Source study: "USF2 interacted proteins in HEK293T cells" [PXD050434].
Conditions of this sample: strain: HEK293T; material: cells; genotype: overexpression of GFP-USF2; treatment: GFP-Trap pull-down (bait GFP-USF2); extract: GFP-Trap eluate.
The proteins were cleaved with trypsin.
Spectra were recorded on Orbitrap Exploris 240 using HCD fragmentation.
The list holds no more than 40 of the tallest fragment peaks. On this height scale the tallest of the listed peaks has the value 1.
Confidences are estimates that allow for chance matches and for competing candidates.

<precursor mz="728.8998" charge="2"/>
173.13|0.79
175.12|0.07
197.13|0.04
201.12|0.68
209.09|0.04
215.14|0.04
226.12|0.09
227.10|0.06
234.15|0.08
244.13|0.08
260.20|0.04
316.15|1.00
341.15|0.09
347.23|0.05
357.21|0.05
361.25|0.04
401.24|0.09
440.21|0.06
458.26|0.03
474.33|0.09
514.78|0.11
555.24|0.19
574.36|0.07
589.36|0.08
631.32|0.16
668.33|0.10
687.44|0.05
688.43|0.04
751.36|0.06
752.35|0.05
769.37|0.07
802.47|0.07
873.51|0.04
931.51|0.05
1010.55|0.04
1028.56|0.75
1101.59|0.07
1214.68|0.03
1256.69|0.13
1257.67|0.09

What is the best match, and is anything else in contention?
TVDIPENVDITLK
Reliability: near certain, 99%

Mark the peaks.
a2 at 173.13, internal IT-18 at 197.13, b2 at 201.12, internal PE-18 at 209.09, internal IT at 215.14, internal PE at 227.10, y2 at 260.20, b3 at 316.15, internal PEN at 341.15, y3 at 361.25, internal PENV at 440.21, y4 at 474.33, y9^2+ at 514.78, internal PENVD at 555.24, y5 at 589.36, internal PENVDI at 668.33, b7-18 at 751.36, b7-17 at 752.35, b7 at 769.37, y7 at 802.47, y8 at 931.51, y9-18 at 1010.55, y9 at 1028.56

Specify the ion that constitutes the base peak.
That's b3 at m/z 316.15, in other words the first 3 residues (TVD), charge 1+.